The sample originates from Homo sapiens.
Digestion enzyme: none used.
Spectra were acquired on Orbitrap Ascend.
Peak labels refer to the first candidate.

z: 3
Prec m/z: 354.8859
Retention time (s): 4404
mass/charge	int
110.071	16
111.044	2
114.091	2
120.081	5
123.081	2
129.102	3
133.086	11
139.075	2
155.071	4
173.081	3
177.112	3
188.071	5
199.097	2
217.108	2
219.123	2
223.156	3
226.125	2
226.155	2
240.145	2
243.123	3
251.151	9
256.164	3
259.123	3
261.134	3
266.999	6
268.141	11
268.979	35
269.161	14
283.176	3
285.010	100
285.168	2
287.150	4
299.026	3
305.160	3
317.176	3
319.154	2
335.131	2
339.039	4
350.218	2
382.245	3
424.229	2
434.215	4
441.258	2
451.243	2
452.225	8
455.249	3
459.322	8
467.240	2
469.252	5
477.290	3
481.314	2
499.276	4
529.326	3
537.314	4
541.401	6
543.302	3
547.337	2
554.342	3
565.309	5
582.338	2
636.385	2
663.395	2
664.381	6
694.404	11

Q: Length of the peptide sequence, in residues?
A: The peptide has 9 residues.

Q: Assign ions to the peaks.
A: 269.161 -> y2, 382.245 -> y3, 481.314 -> y4, 285.168 -> b2, 469.252 -> b4, 582.338 -> b5, 114.091 -> y1-H2O, 251.151 -> y2-H2O, 268.141 -> b2-NH3, 451.243 -> b4-H2O, 452.225 -> b4-NH3, 226.125 -> b4-H2O(2+), 565.309 -> b5-NH3, 663.395 -> b6-H2O, 664.381 -> b6-NH3, 441.258 -> a4, 554.342 -> a5, 350.218 -> VIH internal, 110.071 -> immonium H

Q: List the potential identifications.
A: QRPSLVIHL (99%)

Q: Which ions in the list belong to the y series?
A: y2, y3 and y4.